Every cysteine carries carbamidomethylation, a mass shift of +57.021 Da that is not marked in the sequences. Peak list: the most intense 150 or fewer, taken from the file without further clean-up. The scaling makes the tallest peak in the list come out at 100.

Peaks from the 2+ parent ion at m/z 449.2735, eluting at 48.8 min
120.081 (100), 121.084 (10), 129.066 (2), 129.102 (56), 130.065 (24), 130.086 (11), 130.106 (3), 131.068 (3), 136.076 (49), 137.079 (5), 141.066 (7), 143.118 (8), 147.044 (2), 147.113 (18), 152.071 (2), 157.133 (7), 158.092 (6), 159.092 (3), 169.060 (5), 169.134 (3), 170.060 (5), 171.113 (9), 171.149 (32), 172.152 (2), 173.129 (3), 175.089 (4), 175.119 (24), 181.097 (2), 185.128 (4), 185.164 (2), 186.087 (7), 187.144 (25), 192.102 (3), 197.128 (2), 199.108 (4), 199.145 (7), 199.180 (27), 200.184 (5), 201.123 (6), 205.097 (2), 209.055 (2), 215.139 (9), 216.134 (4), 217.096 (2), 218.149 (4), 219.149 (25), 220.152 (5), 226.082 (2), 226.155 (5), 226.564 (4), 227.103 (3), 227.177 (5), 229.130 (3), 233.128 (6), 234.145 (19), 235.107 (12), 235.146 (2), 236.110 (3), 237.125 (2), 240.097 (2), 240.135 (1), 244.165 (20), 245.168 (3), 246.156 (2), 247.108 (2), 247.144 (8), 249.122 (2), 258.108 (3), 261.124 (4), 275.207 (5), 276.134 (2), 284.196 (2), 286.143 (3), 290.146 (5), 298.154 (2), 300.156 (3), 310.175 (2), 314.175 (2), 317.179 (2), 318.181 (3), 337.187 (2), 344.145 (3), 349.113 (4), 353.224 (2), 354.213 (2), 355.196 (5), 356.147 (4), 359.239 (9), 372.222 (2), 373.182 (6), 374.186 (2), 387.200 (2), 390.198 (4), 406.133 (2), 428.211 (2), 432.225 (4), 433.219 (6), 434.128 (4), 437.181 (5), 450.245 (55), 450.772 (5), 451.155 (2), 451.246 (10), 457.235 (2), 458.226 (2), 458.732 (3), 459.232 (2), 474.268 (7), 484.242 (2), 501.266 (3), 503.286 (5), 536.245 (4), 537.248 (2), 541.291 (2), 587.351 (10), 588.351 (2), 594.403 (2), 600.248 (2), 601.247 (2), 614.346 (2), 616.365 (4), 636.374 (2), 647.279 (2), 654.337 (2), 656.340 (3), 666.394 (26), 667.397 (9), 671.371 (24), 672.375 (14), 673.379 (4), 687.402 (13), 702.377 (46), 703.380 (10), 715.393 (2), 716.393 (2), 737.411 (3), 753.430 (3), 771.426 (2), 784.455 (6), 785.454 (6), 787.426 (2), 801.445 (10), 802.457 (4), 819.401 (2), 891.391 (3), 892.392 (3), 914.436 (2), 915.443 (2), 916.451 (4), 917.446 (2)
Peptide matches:
#1 LLGLEQPK - 90%
Mods: none | Formula: C41H72N10O12 | Calculated monoisotopic mass: 896.5331 Da | Precursor error: -0.7 ppm | Explained intensity: 21% | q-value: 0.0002 | Species: Fervidobacterium pennivorans | Precursor neutral mass: 896.532 Da | Order not fixed by the main ion series: none
Peaks accounted for: 147.113 is y1, 244.165 is y2, 372.222 is y3, 501.266 is y4, 614.346 is y5, 671.371 is y6, 784.455 is y7, 227.177 is b2, 284.196 is b3, 129.102 is y1-H2O, 130.086 is y1-NH3, 226.155 is y2-H2O, 354.213 is y3-H2O, 355.196 is y3-NH3, 484.242 is y4-NH3, 636.374 is b6-H2O, 199.180 is a2, 130.106 is y1-H2O isotope, 200.184 is a2 isotope, 245.168 is y2 isotope, 672.375 is y6 isotope, 673.379 is y6 2nd isotope, 785.454 is y7 isotope

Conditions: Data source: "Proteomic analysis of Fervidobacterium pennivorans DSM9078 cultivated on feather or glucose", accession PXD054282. Taxonomy: Fervidobacterium pennivorans DSM 9078. Conditions of this sample: strain: DSM 9078; genome: CP003260. The digest was prepared with trypsin. Spectra were acquired on Orbitrap Exploris 480.